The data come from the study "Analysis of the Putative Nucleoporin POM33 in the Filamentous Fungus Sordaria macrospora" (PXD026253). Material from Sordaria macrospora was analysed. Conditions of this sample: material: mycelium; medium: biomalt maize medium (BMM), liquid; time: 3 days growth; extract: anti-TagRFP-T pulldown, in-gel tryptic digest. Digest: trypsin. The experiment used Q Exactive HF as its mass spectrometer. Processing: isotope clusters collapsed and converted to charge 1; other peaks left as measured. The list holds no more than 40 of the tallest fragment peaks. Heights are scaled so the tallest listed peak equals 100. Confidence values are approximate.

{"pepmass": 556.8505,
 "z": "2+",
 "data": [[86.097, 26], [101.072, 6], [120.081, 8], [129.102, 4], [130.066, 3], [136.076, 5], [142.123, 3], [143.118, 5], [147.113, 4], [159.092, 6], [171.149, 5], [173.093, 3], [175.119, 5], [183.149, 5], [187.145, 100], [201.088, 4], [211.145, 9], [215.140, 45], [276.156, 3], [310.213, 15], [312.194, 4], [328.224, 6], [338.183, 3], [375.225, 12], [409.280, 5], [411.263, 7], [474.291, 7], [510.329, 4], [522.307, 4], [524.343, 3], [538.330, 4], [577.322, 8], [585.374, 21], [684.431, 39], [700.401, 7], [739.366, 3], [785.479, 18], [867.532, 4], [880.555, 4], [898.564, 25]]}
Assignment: TLLTPLVVEK (near certain, 99%)
Chemical formula: C52H93N11O15
Matched intensity: 74%
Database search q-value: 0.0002
From protein: Large ribosomal subunit protein eL14 domain-containing protein (SMACR_01319, A0A8S8ZUU2)
Taxon: Sordaria macrospora
Observed mass: 1111.686 Da
Order taken from the database: T1-L2, P5-L6
Labelled peaks: 86.10 L/I immonium, 129.10 y1-H2O, 147.11 y1, 183.15 internal PL-CO, 187.15 a2, 211.15 internal PL, 215.14 b2, 276.16 y2, 310.21 b3-H2O, 312.19 internal LTP, 328.22 b3, 375.23 y3, 409.28 internal PLVV, 411.26 b4-H2O, 474.29 y4, 684.43 y6, 785.48 y7, 880.56 y8-H2O, 898.56 y8